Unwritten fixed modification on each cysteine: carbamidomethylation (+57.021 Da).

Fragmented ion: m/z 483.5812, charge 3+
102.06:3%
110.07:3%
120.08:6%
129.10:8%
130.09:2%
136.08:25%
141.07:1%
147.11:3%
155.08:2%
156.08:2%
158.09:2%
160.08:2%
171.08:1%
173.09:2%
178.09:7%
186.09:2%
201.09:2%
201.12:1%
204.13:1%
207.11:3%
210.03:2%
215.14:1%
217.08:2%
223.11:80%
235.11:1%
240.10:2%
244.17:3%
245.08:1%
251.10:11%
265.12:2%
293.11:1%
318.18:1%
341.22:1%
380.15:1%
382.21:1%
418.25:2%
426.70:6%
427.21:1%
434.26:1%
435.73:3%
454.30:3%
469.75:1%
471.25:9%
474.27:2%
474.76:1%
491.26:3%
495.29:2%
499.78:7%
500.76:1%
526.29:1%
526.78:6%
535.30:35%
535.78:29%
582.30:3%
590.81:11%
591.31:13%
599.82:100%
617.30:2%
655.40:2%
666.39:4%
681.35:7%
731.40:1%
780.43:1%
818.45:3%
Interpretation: SYEAYYARARAK
How sure: high, 99%
Molecular formula: C65H97N19O19 | Theoretical neutral mass: 1447.7208 Da | Mass error: +0.7 ppm | Neutral mass: 1447.722 Da | Residues the ladder does not order: Y6-A11
Ion assignments: imm. E (102.06) | y1-H2O (129.10) | y1-NH3 (130.09) | imm. Y (136.08) | y1 (147.11) | int EA-CO (173.09) | int EA (201.09) | y2-NH3 (201.12) | int AY-CO (207.11) | a2 (223.11) | int AY (235.11) | b2 (251.10) | int YE-CO (265.12) | int YE (293.11) | b3 (380.15) | y7^2 (418.25) | y8^2 (499.78) | y9^2 (535.30) | y10-H2O^2 (590.81) | y10-NH3^2 (591.31) | y10^2 (599.82) | y6-NH3 (655.40) | y11^2 (681.35)

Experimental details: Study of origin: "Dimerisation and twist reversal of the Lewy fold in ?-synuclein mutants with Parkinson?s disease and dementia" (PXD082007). Source species: Homo sapiens. Recorded for this sample: material: brain; extract: sarkosyl-insoluble fraction; method: label-free LC-MS/MS, Q Exactive Plus. Protease for the digest: trypsin. Frag. method: HCD.